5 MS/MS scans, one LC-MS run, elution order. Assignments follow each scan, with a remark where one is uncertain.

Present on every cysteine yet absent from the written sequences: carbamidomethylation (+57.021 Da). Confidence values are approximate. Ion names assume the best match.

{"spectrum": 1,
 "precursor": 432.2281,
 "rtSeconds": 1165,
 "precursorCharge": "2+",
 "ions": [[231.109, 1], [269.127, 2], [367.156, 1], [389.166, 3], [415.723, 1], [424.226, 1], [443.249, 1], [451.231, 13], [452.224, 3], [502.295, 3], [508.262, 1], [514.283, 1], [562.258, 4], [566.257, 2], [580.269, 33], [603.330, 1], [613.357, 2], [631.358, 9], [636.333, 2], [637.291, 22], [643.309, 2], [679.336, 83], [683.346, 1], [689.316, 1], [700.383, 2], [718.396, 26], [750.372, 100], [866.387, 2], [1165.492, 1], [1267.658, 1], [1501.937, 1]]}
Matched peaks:
750.372	y6+
679.336	y5+
580.269	y4+
451.231	y3+
562.258	y4-H2O+
Candidate sequences:
#1 IAVEFER (prob. 90%)
Measured neutral mass: 862.442 Da

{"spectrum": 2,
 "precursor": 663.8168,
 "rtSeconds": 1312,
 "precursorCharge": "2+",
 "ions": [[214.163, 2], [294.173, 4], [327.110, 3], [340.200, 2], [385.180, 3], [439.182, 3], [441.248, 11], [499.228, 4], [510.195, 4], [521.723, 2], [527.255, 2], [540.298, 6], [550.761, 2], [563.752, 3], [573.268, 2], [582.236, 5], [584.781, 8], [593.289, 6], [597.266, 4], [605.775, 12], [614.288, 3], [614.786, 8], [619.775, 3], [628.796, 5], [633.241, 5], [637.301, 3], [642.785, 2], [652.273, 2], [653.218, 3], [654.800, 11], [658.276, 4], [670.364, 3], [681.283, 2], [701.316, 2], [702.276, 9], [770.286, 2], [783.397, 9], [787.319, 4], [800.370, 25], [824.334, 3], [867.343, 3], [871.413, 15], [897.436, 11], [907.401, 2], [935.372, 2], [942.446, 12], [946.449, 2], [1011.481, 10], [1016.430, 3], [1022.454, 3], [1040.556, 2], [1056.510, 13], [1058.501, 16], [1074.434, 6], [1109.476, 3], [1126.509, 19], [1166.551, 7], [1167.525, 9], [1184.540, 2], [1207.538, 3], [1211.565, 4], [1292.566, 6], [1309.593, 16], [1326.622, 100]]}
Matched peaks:
1326.622	prec+
800.370	y6+
871.413	y7+
1056.510	y9+
942.446	y8+
654.800	prec-H2O++
1167.525	y10-NH3+
1166.551	y10-H2O+
385.180	b4+
619.775	y11-NH3++
439.182	b5-NH3+
1016.430	b10-NH3+
701.316	y5+
527.255	b6+
1184.540	y10+
Candidate sequences:
#1 AAQNAAVDEYFK (prob. 95%)
Measured neutral mass: 1325.619 Da
Likely also present: VTDNNNEVFFK (2+, m/z 663.82): y3+ 441.248, b6+ 658.276, y6+ 783.397, b7+ 787.319, y7+ 897.436, y8+ 1011.481, y9+ 1126.509

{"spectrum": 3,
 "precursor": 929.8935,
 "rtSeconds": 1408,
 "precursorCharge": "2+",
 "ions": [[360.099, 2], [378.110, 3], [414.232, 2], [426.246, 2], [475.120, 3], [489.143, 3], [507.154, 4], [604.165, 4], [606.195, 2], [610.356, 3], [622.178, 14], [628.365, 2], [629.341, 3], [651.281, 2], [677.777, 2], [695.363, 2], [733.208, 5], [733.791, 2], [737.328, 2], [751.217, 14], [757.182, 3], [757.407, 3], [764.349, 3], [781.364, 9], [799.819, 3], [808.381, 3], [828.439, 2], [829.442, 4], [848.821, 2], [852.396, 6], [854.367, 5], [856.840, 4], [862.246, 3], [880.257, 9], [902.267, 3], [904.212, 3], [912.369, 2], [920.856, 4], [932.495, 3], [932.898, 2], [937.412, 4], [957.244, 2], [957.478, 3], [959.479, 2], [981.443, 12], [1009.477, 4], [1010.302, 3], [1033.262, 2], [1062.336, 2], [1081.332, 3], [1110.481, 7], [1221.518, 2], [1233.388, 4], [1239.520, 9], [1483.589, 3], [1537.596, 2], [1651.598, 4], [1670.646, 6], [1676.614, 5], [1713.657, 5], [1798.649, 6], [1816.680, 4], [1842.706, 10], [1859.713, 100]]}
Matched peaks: nothing assigned
Candidate sequences: unassigned
Measured neutral mass: 1857.772 Da

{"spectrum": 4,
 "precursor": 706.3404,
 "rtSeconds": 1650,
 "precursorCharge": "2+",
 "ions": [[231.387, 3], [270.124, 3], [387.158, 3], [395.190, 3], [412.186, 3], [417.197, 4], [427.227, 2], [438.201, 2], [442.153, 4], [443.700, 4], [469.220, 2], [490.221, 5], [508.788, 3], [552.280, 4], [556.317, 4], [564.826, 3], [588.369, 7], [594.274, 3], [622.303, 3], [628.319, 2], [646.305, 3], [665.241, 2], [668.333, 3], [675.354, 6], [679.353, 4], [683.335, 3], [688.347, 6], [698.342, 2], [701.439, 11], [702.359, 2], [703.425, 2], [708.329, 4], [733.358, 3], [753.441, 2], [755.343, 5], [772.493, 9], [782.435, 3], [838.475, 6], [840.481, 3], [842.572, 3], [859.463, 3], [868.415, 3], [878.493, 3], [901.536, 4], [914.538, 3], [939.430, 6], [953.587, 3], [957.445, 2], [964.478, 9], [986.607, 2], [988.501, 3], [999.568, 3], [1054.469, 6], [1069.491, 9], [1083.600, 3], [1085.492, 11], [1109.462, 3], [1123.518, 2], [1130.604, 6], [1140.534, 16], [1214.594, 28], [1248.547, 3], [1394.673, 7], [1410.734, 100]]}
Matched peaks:
1140.534	y10+
1069.491	y9+
755.343	y6+
1248.547	b12-NH3+
868.415	y7+
1123.518	y10-NH3+
469.220	y8-H2O++
Candidate sequences:
#1 ASLANSLYDGCLK (prob. 70%)
Measured neutral mass: 1410.666 Da

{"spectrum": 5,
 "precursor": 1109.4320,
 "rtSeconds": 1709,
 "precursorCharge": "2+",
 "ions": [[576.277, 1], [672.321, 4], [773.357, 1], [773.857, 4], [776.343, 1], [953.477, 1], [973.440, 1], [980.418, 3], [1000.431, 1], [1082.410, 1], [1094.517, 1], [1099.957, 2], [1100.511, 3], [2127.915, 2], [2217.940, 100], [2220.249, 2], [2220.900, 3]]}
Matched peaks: nothing assigned
Candidate sequences: no reliable match
Measured neutral mass: 2216.849 Da

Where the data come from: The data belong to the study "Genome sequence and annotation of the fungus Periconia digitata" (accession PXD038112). The specimen is from Periconia digitata. The sample: strain: Y3 (CNCM I-4278); material: mycelium. Digestion enzyme: trypsin. The spectra were recorded on timsTOF Pro.